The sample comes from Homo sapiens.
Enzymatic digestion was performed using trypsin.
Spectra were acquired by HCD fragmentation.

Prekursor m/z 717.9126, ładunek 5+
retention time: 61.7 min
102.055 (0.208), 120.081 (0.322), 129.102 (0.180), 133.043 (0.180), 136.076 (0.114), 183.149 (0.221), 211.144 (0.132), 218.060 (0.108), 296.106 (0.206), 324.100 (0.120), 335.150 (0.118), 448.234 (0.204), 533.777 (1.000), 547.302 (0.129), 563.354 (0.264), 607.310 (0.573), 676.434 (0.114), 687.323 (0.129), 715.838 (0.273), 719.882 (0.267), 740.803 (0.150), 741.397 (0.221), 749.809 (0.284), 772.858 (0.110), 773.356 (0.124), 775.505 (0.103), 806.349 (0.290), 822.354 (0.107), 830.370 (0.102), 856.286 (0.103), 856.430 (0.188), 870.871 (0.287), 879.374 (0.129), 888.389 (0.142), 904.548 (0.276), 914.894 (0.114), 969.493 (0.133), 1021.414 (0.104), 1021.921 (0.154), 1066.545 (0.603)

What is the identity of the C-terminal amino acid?
Arginine, i.e. R.

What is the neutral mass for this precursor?
Evaluating 5 × (m/z − 1.00728) gives 3584.527 Da.

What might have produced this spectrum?
- C(+57.02)YKC(+57.02)EDC(+57.02)GKPLSIEADDNGC(+57.02)FPLDGHVLC(+57.02)R (high)

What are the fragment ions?
mz,ion
335.150,y2
448.234,y3
547.302,y4
969.493,y8
1066.545,y9
533.777,y9 2+
607.310,y10 2+
687.323,y11 2+
715.838,y12 2+
772.858,y13 2+
830.370,y14 2+
324.100,b2
856.286,b6
749.809,b12 2+
806.349,b13 2+
870.871,b14 2+
1021.414,b17 2+
879.374,y15-NH3 2+
914.894,y16-NH3 2+
740.803,b12-H2O 2+
133.043,a1
296.106,a2
183.149,internal PL-CO
211.144,internal PL
218.060,internal C(+57.02)G
102.055,imm. E
120.081,imm. F
136.076,imm. Y
773.356,y13 2+ 13C
1021.921,b17 2+ 13C

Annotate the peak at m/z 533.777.
mz=533.777; ion=y9 2+; description=the last 9 residues (PLDGHVLCR), charge 2+

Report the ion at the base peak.
The m/z 533.777 peak is y9 2+, meaning the last 9 residues (PLDGHVLCR), charge 2+.

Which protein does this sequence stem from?
Zyxin (ZYX, Q15942), residues 534 to 563.